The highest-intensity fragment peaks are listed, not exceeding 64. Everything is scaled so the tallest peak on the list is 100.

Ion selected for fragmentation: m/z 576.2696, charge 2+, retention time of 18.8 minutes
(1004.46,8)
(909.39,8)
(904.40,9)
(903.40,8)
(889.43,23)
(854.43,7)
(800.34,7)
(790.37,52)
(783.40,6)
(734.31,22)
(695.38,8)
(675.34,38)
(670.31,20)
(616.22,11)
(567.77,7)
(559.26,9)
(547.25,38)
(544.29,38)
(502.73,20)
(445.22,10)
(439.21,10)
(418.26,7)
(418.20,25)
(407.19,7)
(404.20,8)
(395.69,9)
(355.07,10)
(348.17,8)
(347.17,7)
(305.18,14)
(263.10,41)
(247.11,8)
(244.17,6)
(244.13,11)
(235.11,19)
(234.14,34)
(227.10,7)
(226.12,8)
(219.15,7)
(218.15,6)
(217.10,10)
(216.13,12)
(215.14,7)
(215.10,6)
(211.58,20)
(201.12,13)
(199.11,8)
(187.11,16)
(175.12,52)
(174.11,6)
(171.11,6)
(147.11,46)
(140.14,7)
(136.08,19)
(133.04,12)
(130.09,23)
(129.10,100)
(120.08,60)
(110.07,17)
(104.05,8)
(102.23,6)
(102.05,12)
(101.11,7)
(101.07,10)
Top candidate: FDVDKEAGDR
Match confidence: secure
Modified residues: none | Molecular formula: C48H74N14O19 | Precursor mass error: -0.7 ppm | Matched intensity: 39% | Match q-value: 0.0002 | Protein match: Glycogen [starch] synthase (LOC116286757, A0A6P8H1C4) | Order not fixed by the main ion series: G8-D9
Marked peaks: {"101.11": "Imm-K", "102.05": "Imm-E", "120.08": "Imm-F", "175.12": "y1", "235.11": "a2", "263.10": "b2", "347.17": "y3", "395.69": "y7^2", "418.20": "y4", "445.22": "y8^2", "502.73": "y9^2", "547.25": "y5", "675.34": "y6", "790.37": "y7", "889.43": "y8", "1004.46": "y9"}

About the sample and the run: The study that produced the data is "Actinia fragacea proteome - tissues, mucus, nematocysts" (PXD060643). Organism of origin: Actinia fragacea. The sample: material: nematocysts; extract: SDT buffer protein extract, trypsin digest. Protein cleavage by trypsin. Acquisition instrument: Q Exactive HF.